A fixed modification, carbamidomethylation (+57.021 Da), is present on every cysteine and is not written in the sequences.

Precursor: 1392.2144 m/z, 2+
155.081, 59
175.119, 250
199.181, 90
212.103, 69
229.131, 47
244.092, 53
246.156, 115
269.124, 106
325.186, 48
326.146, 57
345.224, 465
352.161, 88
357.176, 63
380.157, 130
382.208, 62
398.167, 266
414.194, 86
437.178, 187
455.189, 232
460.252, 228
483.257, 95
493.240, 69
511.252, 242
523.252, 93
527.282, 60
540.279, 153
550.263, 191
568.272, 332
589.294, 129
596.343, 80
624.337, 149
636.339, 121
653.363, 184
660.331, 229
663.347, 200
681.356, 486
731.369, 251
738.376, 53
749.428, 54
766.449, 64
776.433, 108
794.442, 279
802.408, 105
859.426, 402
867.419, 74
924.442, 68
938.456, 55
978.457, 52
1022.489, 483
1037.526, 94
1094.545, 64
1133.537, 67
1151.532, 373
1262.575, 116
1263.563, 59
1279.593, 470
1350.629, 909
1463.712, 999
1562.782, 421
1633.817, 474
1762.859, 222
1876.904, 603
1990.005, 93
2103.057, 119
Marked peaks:
m/z 155.081: internal GP
m/z 175.119: y(1)
m/z 199.181: a(2)
m/z 212.103: internal GPG
m/z 229.131: y(2)-NH3
m/z 244.092: internal NE
m/z 246.156: y(2)
m/z 269.124: internal GPGG
m/z 325.186: internal IGPG
m/z 345.224: y(3)
m/z 357.176: internal INE
m/z 398.167: internal PGGGE
m/z 460.252: y(4)
m/z 511.252: internal PGGGEL
m/z 589.294: y(5)
m/z 653.363: a(8)
m/z 660.331: y(6)
m/z 663.347: b(8)-H2O
m/z 681.356: b(8)
m/z 731.369: y(7)
m/z 766.449: a(9)
m/z 776.433: b(9)-H2O
m/z 794.442: b(9)
m/z 802.408: y(8)
m/z 859.426: y(9)
m/z 1022.489: y(10)
m/z 1151.532: y(11)
m/z 1262.575: y(12)-NH3
m/z 1279.593: y(12)
m/z 1350.629: y(13)
m/z 1463.712: y(14)
m/z 1562.782: y(15)
m/z 1633.817: y(16)
m/z 1762.859: y(17)
m/z 1876.904: y(18)
m/z 1990.005: y(19)
m/z 2103.057: y(20)
Candidates, best first:
- IIGPGGGELINEAVLAQEYGAAAEDVAR 99%
Molecular formula: C121H195N33O42
Calculated monoisotopic mass: 2782.4137 Da
Share of listed intensity explained: 78%
Cleavage: one end was not made by the enzyme
Stretches of unproven order: I1-E8

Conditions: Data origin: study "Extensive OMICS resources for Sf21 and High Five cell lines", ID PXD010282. The study's record names Spodoptera frugiperda and Trichoplusia ni. Sample details: strain: Sf21; material: cells; extract: tryptic peptides, high pH reversed-phase prefractionated; method: MaxQuant Andromeda peak list, HCD FTMS. The proteins had been digested by trypsin. The peak lists were processed by MaxQuant, which moves fragments of known charge to their 1+ m/z.